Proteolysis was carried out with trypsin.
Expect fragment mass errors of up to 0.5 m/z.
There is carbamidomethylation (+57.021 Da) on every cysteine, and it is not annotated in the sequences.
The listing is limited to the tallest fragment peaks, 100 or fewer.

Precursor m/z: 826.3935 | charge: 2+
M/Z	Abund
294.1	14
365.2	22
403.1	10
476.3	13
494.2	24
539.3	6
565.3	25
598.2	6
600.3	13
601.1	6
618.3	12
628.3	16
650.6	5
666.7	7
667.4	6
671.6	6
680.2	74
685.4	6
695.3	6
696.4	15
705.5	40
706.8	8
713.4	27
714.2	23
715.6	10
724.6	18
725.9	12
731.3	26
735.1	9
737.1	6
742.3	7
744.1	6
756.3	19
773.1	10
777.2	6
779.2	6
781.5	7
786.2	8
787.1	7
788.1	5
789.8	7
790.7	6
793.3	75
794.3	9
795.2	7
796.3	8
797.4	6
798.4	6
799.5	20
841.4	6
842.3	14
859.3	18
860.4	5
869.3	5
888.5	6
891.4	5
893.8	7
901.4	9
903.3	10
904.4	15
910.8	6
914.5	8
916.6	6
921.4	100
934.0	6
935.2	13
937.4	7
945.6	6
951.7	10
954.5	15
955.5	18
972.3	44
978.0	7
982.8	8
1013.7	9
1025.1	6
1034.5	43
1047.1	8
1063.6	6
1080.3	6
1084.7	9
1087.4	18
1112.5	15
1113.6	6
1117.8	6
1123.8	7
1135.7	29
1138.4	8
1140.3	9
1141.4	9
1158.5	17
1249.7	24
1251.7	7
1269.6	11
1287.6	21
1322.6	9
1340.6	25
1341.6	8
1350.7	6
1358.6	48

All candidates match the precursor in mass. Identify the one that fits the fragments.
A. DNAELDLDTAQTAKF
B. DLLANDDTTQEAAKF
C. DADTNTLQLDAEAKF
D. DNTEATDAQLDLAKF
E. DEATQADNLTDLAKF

Chosen: C (DADTNTLQLDAEAKF). A count of matched b and y ions gives 5 for A, 8 for B, 21 for C, 6 for D and 8 for E.

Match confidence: very high, 99%
Identified fragments: y2+ 294.1 | y3+ 365.2 | y4+ 494.2 | y5+ 565.3 | y6+ 680.2 | y7+ 793.3 | y8+ 921.4 | y9+ 1034.5 | y10+ 1135.7 | y11+ 1249.7 | y12+ 1350.7 | b4+ 403.1 | b6+ 618.3 | b7+ 731.3 | b8+ 859.3 | b9+ 972.3 | b10+ 1087.4 | b11+ 1158.5 | b12+ 1287.6 | b13+ 1358.6 | y4-H2O+ 476.3 | y8-NH3+ 904.4 | b6-H2O+ 600.3 | b7-H2O+ 713.4 | b8-H2O+ 841.4 | b8-NH3+ 842.3 | b9-H2O+ 954.5 | b9-NH3+ 955.5 | b11-NH3+ 1141.4 | b12-H2O+ 1269.6 | b13-H2O+ 1340.6 | y7+ M+1 794.3 | b8+ M+1 860.4